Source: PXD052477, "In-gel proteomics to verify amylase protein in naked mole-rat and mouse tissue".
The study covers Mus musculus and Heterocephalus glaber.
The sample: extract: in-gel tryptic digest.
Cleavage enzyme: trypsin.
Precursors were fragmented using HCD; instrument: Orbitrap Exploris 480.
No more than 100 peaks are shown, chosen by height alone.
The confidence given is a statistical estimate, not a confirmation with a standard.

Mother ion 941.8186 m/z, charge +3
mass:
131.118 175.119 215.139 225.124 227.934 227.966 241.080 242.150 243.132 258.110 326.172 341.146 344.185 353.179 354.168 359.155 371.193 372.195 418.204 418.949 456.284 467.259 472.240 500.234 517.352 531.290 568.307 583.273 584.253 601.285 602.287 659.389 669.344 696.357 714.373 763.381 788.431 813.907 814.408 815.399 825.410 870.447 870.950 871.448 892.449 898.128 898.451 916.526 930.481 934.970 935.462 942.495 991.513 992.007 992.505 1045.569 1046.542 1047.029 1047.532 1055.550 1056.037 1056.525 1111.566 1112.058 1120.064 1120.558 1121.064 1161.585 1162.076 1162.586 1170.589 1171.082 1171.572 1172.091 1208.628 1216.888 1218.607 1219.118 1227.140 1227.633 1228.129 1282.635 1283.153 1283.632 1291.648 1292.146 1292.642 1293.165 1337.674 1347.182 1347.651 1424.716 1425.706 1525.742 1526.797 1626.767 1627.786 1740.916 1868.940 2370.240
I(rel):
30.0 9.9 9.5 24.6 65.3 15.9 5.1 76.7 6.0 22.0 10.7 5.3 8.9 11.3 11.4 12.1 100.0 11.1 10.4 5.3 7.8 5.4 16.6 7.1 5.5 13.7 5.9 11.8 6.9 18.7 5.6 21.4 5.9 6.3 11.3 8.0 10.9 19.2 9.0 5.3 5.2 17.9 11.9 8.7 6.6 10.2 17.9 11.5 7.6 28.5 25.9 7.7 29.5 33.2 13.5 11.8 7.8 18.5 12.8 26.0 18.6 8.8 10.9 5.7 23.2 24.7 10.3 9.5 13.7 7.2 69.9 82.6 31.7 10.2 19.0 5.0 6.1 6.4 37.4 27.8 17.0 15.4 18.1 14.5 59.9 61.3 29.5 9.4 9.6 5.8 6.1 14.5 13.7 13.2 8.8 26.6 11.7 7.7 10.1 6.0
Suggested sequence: IQEITEQLEITTSEYEKEKLNER
Est. probability: 0.99
Next best: none in contention
Matched intensity: 74%
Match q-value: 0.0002
Source protein: 60 kDa heat shock protein, mitochondrial (Hspd1, A0AAX6SAG1)
Protein's organism: Heterocephalus glaber
Residues whose order the peaks leave open: I1-Q2, N21-E22
Annotation:
m/z 371.19: b3
m/z 1171.08: y19^2 iso1
m/z 242.15: b2
m/z 1170.59: y19^2
m/z 1292.15: y21^2 iso1
m/z 1291.65: y21^2
m/z 1227.14: y20^2
m/z 992.01: y16^2 iso1
m/z 991.51: y16^2
m/z 1292.64: y21^2 iso2
m/z 934.97: y15^2
m/z 1227.63: y20^2 iso1
m/z 1055.55: y17^2
m/z 1120.56: y18^2 iso1
m/z 225.12: b2-17
m/z 1120.06: y18^2
m/z 258.11: int. QE
m/z 659.39: y5
m/z 813.91: y13^2
m/z 1208.63: y9
m/z 1047.03: y17-17^2
m/z 1283.15: y21-17^2
m/z 870.45: y14^2
m/z 1228.13: y20^2 iso2
m/z 472.24: int. QEIT
m/z 1282.64: y21-18^2
m/z 1424.72: y11
m/z 531.29: y4
m/z 1162.08: y19-18^2 iso1
m/z 992.51: y16^2 iso2
m/z 1525.74: y12
m/z 1047.53: y17-17^2 iso1
m/z 359.16: int. TEQ
m/z 870.95: y14^2 iso1
m/z 1045.57: y8
m/z 916.53: y7
m/z 354.17: b3-17
m/z 353.18: b3-18
m/z 714.37: b6
m/z 372.20: b3 iso1
m/z 1111.57: y18-17^2
m/z 788.43: y6
m/z 326.17: int. EIT-18
m/z 418.20: y3
m/z 1121.06: y18^2 iso2
m/z 1868.94: y15
m/z 175.12: y1
m/z 1337.67: y10
m/z 215.14: int. IT
m/z 1161.59: y19-18^2
m/z 814.41: y13^2 iso1
m/z 344.19: int. EIT
m/z 871.45: y14^2 iso2
m/z 763.38: y12^2
m/z 1046.54: y17-18^2
m/z 1162.59: y19-18^2 iso2
m/z 500.23: int. EQLE
m/z 1219.12: y20-17^2 iso1
m/z 696.36: b6-18
m/z 1218.61: y20-17^2
m/z 568.31: b5-17
m/z 669.34: y10^2
m/z 1347.18: y22-17^2
m/z 467.26: b4-17
m/z 341.15: int. TEQ-18
m/z 825.41: b7-17